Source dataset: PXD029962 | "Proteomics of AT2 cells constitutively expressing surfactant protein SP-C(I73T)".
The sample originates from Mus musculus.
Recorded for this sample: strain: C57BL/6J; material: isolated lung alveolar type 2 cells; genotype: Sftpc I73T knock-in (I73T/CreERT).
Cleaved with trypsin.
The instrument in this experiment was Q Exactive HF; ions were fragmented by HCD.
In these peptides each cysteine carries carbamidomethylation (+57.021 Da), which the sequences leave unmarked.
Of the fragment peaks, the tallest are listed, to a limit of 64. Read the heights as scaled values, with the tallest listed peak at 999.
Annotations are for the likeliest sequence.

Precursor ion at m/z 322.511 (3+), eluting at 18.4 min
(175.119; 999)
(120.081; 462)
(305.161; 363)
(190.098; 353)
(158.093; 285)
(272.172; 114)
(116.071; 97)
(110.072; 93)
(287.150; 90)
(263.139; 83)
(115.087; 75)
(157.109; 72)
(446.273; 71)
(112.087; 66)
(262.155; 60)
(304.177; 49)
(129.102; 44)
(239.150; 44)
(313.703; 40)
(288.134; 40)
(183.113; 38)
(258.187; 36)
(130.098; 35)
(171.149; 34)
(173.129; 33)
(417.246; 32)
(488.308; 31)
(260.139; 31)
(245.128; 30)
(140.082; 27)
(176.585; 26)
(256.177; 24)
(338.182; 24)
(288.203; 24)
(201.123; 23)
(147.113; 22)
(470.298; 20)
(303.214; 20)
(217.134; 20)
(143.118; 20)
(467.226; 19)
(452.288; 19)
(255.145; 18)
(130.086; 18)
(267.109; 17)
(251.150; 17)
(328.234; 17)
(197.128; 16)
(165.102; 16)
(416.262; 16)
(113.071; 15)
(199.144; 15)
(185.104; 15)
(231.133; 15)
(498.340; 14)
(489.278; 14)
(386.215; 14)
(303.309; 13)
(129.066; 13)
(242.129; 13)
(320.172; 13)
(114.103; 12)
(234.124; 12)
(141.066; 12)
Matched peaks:
immonium H 110.072
immonium R-NH3 112.087
y1-H2O 157.109
y1-NH3 158.093
a2 173.129
y1 175.119
b2-H2O 183.113
b2 201.123
y2-NH3 255.145
y2 272.172
b3-H2O 320.172
b3 338.182
y3 386.215
b4 467.226
Proposed sequence: SLHELNPR - secure
Mods: none | Explained intensity: 41% | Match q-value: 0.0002 | Organism: Mus musculus | Measured neutral mass: 964.511 Da | Order not fixed by the main ion series: S1-L2